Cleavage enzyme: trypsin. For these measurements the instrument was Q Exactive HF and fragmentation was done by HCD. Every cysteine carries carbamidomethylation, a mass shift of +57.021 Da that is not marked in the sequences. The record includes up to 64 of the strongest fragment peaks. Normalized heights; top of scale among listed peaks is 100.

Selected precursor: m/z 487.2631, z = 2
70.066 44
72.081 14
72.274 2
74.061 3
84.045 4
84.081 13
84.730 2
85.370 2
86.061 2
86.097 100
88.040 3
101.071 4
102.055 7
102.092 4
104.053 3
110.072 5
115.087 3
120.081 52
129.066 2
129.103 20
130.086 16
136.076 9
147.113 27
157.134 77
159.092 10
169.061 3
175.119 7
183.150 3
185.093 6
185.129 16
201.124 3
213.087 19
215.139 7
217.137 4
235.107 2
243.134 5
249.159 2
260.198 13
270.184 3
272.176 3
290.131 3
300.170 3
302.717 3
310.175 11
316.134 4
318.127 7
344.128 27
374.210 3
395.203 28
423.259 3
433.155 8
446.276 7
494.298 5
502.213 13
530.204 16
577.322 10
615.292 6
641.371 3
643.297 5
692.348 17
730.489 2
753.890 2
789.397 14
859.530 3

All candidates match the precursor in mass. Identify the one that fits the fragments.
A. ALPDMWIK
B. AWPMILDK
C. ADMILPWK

A, which is ALPDMWIK.

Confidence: 99%
Fragment ions:
imm L/I: 86.097
a2: 157.134
imm P: 70.066
y6++: 395.203
y1: 147.113
int. PDM: 344.128
y1-H2O: 129.103
int. PD: 213.087
y5: 692.348
b2: 185.129
int. PDMW: 530.204
y1-NH3: 130.086
y6: 789.397
imm K-NH3: 84.081
y2: 260.198
y4: 577.322
imm W: 159.092
int. DMW: 433.155
y3: 446.276
int. MW: 318.127
int. PD-CO: 185.093
int. PDMWI: 643.297
int. WI-CO: 272.176
imm M: 104.053
int. WI: 300.170
int. MW-CO: 290.131
imm D: 88.040